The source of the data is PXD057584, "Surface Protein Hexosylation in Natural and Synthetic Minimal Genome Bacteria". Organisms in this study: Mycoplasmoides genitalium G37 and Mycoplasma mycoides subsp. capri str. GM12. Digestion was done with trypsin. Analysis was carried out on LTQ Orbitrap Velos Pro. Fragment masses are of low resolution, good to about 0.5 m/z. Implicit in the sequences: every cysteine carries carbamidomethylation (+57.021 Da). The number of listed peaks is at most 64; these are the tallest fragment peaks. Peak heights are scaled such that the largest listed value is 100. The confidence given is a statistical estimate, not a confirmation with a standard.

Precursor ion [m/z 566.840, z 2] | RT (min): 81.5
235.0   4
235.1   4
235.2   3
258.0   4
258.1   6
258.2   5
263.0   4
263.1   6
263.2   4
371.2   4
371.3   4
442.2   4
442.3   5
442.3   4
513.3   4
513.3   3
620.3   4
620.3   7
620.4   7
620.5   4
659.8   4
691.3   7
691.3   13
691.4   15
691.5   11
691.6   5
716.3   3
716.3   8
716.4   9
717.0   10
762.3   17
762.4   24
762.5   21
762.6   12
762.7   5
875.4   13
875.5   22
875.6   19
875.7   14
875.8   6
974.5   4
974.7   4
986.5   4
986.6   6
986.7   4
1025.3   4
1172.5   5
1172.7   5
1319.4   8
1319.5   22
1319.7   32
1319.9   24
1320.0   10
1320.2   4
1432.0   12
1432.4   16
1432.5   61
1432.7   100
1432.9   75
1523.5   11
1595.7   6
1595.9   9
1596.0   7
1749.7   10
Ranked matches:
#1 TGVIAAFNVIK, probability 90%
Molecular formula: C53H89N13O14
Theoretical neutral mass: 1131.6652 Da
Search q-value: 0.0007
Source protein: NADH oxidase (TS59_0297, A0AAE2EHJ7)
Order not fixed by the main ion series: T1-G2, F7-I10
Ions assigned:
- y5+, 620.4
- y6+, 691.4
- y7+, 762.4
- y8+, 875.5
- y9+, 974.7
- b3+, 258.1
- b4+, 371.2
- b5+, 442.3
- b6+, 513.3
- b10+, 986.6